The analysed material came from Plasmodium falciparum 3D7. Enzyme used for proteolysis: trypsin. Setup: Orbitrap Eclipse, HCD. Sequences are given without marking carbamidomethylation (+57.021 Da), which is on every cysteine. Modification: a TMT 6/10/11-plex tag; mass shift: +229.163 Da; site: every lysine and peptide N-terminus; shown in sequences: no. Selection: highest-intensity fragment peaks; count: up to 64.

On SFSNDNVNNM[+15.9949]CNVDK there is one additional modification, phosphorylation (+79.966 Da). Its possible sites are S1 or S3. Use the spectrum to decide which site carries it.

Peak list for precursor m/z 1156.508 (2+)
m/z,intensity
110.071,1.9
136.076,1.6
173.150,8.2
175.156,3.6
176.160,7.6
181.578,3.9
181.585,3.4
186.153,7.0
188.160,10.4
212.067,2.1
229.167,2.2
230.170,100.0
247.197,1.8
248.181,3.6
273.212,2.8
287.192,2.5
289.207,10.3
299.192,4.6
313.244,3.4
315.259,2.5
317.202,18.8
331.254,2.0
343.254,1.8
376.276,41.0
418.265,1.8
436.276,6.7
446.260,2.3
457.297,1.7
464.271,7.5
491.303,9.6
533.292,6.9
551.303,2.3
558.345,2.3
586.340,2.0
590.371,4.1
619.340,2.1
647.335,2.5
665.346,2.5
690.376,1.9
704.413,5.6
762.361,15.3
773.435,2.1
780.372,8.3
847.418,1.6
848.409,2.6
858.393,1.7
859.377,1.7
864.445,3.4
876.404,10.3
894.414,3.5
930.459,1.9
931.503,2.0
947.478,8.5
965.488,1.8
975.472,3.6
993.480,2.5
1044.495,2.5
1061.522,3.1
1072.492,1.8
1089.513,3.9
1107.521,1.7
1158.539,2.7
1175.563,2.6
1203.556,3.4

site: S3 | peptide: SFS[+79.9663]NDNVNNM[+15.9949]CNVDK. The assignment to S3 agrees with b1 at 317.202 and b2 at 464.271, while the assignment to S1 does not.

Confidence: 0.99
Fragment assignments:
ion	m/z
tag ion	230.170
a1	289.207
b1	317.202
y1	376.276
a2	436.276
b2-H2O	446.260
b2	464.271
y2	491.303
b3-H3PO4	533.292
y3	590.371
b4-H3PO4	647.335
y4	704.413
b5-H3PO4	762.361
y5-NH3	847.418
y5	864.445
b6-H3PO4	876.404
y6-CH4SO	947.478
b7-H3PO4	975.472
y7-CH4SO	1061.522
b8-H3PO4	1089.513
precursor-H3PO4++	1107.521
y8-CH4SO	1175.563
b9-H3PO4	1203.556